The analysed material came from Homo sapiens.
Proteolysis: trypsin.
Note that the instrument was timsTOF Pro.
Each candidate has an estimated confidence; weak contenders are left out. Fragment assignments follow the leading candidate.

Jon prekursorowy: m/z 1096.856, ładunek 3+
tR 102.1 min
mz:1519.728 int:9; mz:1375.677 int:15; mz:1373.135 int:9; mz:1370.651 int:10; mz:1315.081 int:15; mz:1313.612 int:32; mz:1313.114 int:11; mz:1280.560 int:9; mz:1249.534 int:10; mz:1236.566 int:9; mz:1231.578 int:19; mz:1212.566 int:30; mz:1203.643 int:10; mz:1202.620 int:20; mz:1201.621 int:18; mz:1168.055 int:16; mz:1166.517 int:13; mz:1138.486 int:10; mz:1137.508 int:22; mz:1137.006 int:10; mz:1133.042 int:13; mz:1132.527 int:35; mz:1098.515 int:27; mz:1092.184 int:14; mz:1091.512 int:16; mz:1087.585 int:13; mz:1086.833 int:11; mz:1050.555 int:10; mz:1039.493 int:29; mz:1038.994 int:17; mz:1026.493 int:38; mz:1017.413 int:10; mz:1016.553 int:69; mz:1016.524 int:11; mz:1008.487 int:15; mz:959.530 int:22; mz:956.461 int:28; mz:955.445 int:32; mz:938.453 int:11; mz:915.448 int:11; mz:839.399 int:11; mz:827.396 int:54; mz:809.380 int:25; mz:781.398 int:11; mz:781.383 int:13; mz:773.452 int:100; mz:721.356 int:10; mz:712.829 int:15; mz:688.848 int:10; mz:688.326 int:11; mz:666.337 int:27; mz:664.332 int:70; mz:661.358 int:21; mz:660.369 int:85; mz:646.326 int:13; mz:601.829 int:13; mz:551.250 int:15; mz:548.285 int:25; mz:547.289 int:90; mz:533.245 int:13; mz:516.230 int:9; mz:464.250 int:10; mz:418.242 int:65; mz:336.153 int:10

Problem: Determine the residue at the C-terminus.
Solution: Arginine, symbol R.

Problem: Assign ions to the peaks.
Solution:
- 418.242: y4
- 547.289: y5 +E
- 660.369: y6 +L
- 773.452: y7 +L
- 959.530: y8 +W
- 1016.553: y9 +G
- 1087.585: y10 +A
- 1201.621: y11 +N
- 1375.677: y12 +C(+71.04)
- 781.383: y13++ +W
- 1038.994: y18++
- 1231.578: y21++ +QAW
- 1313.114: y22++ +Y
- 1039.493: y26+++
- 336.153: b3 +ATY
- 551.250: b5 +SQ
- 664.332: b6 +L
- 827.396: b7 +Y
- 955.445: b8 +Q
- 1026.493: b9 +A
- 1212.566: b10 +W
- 1313.612: b11 +T
- 915.448: y16-NH3++
- 533.245: b5-H2O
- 646.326: b6-H2O
- 809.380: b7-H2O
- 1008.487: b9-H2O
- 1202.620: y11 iso1

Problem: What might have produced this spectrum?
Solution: ATYSQLYQAWTEGLDWC(+71.04)NAGWLLEGSVR
How sure: 99%